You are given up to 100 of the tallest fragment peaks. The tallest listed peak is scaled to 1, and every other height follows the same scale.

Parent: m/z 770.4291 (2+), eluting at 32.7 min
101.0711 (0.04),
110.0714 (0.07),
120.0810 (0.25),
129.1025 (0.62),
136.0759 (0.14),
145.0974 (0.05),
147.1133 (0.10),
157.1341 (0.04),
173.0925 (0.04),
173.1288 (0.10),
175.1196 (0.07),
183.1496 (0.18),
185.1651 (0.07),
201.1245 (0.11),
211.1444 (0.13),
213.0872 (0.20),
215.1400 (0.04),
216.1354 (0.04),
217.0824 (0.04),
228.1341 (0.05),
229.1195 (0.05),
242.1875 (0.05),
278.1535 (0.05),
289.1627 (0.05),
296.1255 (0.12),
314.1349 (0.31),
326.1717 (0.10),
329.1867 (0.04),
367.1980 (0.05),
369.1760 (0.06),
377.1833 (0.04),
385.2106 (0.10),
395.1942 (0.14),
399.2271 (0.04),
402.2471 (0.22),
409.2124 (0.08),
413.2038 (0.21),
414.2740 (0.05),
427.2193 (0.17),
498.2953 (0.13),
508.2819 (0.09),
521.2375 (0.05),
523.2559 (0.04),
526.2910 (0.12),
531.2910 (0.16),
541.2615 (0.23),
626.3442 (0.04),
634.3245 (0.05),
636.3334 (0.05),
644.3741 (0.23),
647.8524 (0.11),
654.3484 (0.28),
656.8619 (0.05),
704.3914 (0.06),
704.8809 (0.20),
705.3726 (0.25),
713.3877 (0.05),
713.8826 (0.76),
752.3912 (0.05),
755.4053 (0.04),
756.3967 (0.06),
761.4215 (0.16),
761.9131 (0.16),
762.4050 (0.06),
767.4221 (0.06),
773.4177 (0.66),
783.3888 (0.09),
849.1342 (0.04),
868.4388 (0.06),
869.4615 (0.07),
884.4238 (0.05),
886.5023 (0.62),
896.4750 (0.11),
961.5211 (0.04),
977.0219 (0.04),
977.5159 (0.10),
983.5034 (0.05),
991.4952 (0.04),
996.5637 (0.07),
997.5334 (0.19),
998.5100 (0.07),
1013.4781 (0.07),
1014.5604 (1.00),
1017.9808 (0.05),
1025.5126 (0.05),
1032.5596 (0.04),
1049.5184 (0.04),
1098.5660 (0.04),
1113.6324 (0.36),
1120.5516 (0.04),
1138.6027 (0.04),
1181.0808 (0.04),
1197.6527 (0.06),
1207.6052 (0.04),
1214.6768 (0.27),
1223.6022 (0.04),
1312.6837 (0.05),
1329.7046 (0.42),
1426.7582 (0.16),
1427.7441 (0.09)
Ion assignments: 289.16 y2 +RN | 402.25 y3 +L | 531.29 y4 +E | 644.37 y5 +I | 773.42 y6 +E | 886.50 y7 +I | 1014.56 y8 +Q | 1113.63 y9 +V | 1214.68 y10 +T | 1329.70 y11 +D | 1426.76 y12 +P | 713.88 y12(2+) | 211.14 b2 +IP | 326.17 b3 +D | 427.22 b4 +T | 526.29 b5 +V | 654.35 b6 +Q | 896.48 b8 +IE | 1138.60 b10 +IE | 704.39 b12(2+) +LR | 755.41 y6-18 | 756.40 y6-17 | 997.53 y8-17 | 1197.65 y10-17 | 1312.68 y11-17 | 704.88 y12-18(2+) | 705.37 y12-17(2+) | 409.21 b4-18 | 508.28 b5-18 | 636.33 b6-18 | 183.15 a2 | 399.23 a4 | 498.30 a5 | 761.42 parent-18(2+) | 761.91 parent-17(2+) | 173.13 internal TV-28 | 201.12 internal TV | 213.09 internal PD | 217.08 internal DT | 228.13 internal VQ | 296.13 internal PDT-18 | 314.13 internal PDT | 413.20 internal PDTV | 541.26 internal PDTVQ | 101.07 immonium Q
Candidates:
#1 IPDTVQIEIELRN 99%
Mods: none | Molecular formula: C67H114N18O23 | Calculated mass: 1538.8304 Da | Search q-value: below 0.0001 | From protein: Small ribosomal subunit protein uS10 (rps10, Q6LXI0) | Precursor neutral mass: 1538.844 Da | Order not fixed by the main ion series: none

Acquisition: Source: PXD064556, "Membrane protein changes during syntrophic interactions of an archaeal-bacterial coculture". Organisms in this study: Nitratidesulfovibrio vulgaris str. Hildenborough and Methanococcus maripaludis S2. Sample details: treatment: monoculture; material: whole cells; medium: CCMA medium, anaerobic, 37 °C; time: stationary phase. Proteolysis was carried out with trypsin. The fragmentation method was HCD, and the measurements were made on Orbitrap Exploris 480.